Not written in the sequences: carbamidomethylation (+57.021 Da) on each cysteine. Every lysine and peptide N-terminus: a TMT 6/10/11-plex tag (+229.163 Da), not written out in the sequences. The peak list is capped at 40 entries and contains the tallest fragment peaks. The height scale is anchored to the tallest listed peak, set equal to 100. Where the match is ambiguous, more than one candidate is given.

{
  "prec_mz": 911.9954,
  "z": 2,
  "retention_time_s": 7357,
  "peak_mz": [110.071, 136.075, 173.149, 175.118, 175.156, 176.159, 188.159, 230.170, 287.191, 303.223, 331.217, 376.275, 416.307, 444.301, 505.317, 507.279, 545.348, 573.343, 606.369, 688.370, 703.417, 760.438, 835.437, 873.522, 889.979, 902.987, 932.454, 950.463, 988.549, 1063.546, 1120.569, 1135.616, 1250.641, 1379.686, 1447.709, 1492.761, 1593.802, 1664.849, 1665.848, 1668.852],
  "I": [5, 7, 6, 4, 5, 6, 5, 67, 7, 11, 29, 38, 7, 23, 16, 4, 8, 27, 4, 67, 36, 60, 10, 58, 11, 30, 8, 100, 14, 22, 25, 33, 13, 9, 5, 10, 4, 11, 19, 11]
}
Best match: TLEDFDLGPTEK (0.99)
Mass error: -0.2 ppm
Matched intensity: 88%
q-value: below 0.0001
Protein's organism: Felis catus
Order taken from the database: none
Annotation: 950.463 b6, 230.170 whole tag, 688.370 b4, 760.438 y5, 873.522 y6, 376.275 y1, 703.417 y4, 1135.616 y8, 902.987 parent-H2O²⁺, 331.217 b1, 573.343 b3, 1120.569 b8, 444.301 b2, 1063.546 b7, 505.317 y2, 988.549 y7, 1250.641 y9, 303.223 a1, 835.437 b5, 1492.761 y11, 1379.686 y10, 932.454 b6-H2O, 545.348 a3, 416.307 a2, 1447.709 b11, 606.369 y3

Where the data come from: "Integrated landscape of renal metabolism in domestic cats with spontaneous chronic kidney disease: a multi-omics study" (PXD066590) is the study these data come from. Sampled organism(s): Felis catus. Conditions of this sample: material: kidney cortex. Proteins were cut into peptides with trypsin. Instrument used: Orbitrap Fusion Lumos.